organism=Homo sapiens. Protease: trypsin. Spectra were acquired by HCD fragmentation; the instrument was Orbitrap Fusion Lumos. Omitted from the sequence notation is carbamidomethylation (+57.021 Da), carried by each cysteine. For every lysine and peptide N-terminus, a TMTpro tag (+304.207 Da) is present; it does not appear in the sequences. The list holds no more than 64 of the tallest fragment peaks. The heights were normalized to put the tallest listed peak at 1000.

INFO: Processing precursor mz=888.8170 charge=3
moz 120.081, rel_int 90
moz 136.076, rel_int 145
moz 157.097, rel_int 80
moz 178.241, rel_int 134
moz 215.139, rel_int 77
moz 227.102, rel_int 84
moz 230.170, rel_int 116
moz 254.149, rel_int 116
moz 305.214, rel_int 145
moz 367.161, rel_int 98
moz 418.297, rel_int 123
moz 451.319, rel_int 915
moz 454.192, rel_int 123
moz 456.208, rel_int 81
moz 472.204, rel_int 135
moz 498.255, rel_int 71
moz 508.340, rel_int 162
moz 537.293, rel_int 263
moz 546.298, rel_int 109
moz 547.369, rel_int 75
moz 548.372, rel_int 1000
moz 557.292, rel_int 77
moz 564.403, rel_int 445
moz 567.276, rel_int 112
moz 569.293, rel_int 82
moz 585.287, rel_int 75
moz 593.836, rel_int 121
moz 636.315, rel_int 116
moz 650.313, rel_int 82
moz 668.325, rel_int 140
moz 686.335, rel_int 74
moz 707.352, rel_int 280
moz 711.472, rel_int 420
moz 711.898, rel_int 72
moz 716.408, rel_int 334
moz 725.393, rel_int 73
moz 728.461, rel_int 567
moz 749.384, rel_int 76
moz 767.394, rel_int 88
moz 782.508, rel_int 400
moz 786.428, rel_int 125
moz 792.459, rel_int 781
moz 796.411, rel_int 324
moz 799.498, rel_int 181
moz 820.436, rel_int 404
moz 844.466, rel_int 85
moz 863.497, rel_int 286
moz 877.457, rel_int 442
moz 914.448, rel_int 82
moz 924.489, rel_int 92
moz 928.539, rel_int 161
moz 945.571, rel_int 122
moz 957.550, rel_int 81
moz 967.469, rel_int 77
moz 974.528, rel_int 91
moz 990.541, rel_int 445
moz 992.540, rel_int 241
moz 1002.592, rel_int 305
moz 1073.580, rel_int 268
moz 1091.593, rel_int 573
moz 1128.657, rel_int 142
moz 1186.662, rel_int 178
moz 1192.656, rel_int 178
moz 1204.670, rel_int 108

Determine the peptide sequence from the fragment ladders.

Precursor neutral mass is 2663.429 Da (m/z 888.8170, charge state 3+).

y ions: C-terminus first, starting mass water plus a proton (19.018):
y1 451.319: +432.301 = K(+304.21)
y2 564.403: +113.084 = L/I
y3 711.472: +147.069 = F
y4 782.508: +71.036 = A
y5 945.571: +163.063 = Y
y6 1002.592: +57.021 = G
Difference between MH+ and the last y ion: 1661.84 = a stretch that the mass alone does not identify

b ladder, starting at 1.007 for a proton, read from the N-terminus:
b? 636.315: +635.308 = a stretch that the mass alone does not identify
b? 707.352: +71.037 = A
b? 820.436: +113.084 = L/I
b? 877.457: +57.021 = G
b? 990.541: +113.084 = L/I
b? 1091.593: +101.052 = T
b? 1204.670: +113.077 = L/I

Between the cleavages of b 1204.670 and y 1002.592, by the precursor mass: 458.18 = a stretch that the mass alone does not identify

So far the sequence reads {635.308}ALGLTL{458.18}GYAFLK, with masses in place of the unread parts. L stands for leucine or isoleucine, which have the same mass.

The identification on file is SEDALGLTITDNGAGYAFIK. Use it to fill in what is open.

The gap of 635.308 is (+304.21)-SED, calculated 635.309.
The gap of 458.18 is TDNGA, calculated 458.176.
Its calculated mass is 2663.430 Da, and the precursor gives 2663.429.

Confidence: 99%
Peak identities: 451.319 y1; 564.403 y2; 711.472 y3; 782.508 y4; 945.571 y5; 1002.592 y6; 636.315 b3; 707.352 b4; 820.436 b5; 877.457 b6; 990.541 b7; 1091.593 b8; 1204.670 b9; 928.539 y5-NH3; 1073.580 b8-H2O; 1186.662 b9-H2O; 215.139 internal LT; 120.081 imm F; 136.076 imm Y; 305.214 whole tag